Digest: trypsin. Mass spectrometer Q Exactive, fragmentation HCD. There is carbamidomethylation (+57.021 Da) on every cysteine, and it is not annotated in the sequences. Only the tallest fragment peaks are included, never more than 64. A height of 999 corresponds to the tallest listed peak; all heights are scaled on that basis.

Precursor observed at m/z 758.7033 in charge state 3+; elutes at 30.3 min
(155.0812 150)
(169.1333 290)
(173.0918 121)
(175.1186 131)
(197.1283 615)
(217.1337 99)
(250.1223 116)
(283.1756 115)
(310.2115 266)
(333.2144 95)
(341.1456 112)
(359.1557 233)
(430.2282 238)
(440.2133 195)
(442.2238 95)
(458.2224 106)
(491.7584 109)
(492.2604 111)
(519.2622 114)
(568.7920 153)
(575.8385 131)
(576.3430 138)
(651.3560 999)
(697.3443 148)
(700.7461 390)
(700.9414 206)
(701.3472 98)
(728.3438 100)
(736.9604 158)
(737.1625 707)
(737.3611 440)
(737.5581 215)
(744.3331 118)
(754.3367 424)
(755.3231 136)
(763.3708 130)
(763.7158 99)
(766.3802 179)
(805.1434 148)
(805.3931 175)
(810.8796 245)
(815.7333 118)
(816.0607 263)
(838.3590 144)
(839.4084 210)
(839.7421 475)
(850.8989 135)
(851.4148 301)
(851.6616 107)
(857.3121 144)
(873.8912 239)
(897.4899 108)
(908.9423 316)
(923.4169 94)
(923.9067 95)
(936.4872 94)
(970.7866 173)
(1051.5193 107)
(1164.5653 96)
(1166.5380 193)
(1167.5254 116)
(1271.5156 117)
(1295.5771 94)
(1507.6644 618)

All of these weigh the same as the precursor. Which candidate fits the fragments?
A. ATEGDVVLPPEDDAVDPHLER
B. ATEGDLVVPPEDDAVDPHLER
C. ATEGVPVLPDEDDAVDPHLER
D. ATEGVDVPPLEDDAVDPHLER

Best fit: C

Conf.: 0.99
Fragment annotation:
| m/z | ion |
|---|---|
| 651.3560 | y5 |
| 1507.6644 | y13 |
| 754.3367 | y13(2+) |
| 908.9423 | y16(2+) |
| 851.4148 | y15-H2O(2+) |
| 310.2115 | internal-PVL |
| 810.8796 | y14(2+) |
| 430.2282 | a5 |
| 359.1557 | b4 |
| 440.2133 | b5-H2O |
| 1166.5380 | y10 |
| 766.3802 | y6 |
| 155.0812 | b2-H2O |
| 175.1186 | y1 |
| 173.0918 | b2 |
| 341.1456 | b4-H2O |
| 1051.5193 | y9 |
| 458.2224 | b5 |
| 936.4872 | y8 |
| 1295.5771 | y11 |